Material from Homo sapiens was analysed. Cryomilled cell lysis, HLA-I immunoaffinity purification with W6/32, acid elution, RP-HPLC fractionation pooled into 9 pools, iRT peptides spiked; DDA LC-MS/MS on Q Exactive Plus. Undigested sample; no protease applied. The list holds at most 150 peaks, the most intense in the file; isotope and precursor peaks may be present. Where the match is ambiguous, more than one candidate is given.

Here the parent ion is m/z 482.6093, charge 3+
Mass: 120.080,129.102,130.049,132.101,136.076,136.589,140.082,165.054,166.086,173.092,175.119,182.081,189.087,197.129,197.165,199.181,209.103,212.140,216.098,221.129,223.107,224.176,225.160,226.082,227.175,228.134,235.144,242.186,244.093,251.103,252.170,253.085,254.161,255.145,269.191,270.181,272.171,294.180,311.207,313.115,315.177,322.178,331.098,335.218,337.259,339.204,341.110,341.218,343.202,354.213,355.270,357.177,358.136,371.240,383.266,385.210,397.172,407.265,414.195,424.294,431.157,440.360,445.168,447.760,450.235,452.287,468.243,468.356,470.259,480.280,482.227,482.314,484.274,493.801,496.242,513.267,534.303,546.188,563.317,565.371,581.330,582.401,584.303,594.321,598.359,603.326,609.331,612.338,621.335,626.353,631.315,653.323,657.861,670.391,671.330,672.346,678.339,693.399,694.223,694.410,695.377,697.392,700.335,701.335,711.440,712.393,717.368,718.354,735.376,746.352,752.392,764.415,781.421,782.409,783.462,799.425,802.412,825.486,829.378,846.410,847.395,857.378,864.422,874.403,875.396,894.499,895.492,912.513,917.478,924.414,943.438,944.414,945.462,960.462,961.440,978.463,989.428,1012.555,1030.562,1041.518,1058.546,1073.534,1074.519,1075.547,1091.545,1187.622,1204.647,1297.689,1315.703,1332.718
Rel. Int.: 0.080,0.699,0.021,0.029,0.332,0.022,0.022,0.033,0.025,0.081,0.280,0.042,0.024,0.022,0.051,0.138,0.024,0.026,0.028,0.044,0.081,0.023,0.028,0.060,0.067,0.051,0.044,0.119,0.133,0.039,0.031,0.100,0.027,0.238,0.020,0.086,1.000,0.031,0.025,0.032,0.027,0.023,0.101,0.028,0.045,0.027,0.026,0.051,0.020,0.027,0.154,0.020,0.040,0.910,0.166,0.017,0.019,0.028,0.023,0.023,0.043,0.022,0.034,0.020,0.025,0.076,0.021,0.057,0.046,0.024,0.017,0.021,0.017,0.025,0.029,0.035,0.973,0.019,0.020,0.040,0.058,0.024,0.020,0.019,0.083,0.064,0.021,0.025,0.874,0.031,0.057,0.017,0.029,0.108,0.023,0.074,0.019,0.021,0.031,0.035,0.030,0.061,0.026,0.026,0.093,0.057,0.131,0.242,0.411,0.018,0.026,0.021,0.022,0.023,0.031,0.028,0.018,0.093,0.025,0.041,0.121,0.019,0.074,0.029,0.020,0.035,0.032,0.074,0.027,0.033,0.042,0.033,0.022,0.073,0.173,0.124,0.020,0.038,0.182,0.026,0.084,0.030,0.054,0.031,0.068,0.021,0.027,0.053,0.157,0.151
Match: IKLLNENSYVPR - 99%
Elemental formula: C65H108N18O19 | Monoisotopic mass: 1444.8038 Da | Mass error: +1.6 ppm | Matched intensity: 66% | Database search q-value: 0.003 | Protein match: Transferrin receptor protein 1 (TFRC, P02786) | Protein's organism: Homo sapiens | Stretches of unproven order: none
Ion assignments:
175.12 → y1
272.17 → y2
136.59 → y2++
371.24 → y3
534.30 → y4
621.34 → y5
735.38 → y6
864.42 → y7
978.46 → y8
1091.55 → y9
1332.72 → y11
242.19 → b2
355.27 → b3
468.36 → b4
582.40 → b5
711.44 → b6
825.49 → b7
912.51 → b8
254.16 → y2-H2O
255.15 → y2-NH3
354.21 → y3-NH3
603.33 → y5-H2O
717.37 → y6-H2O
718.35 → y6-NH3
846.41 → y7-H2O
847.40 → y7-NH3
961.44 → y8-NH3
1073.53 → y9-H2O
1074.52 → y9-NH3
1315.70 → y11-NH3
657.86 → y11-H2O++
224.18 → b2-H2O
225.16 → b2-NH3
337.26 → b3-H2O
565.37 → b5-NH3
694.41 → b6-NH3
894.50 → b8-H2O
447.76 → b8-H2O++
1058.55 → b9-NH3
440.36 → a4
197.13 → VP internal
199.18 → LL-CO internal
216.10 → NE-CO internal
223.11 → SY-CO internal
226.08 → NE-H2O internal
227.18 → LL internal
228.13 → LN internal
244.09 → NE internal
251.10 → SY internal
341.22 → LLN internal
357.18 → LNE internal
358.14 → NEN internal
445.17 → NENS internal
470.26 → LLNE internal
136.08 → Imm-Y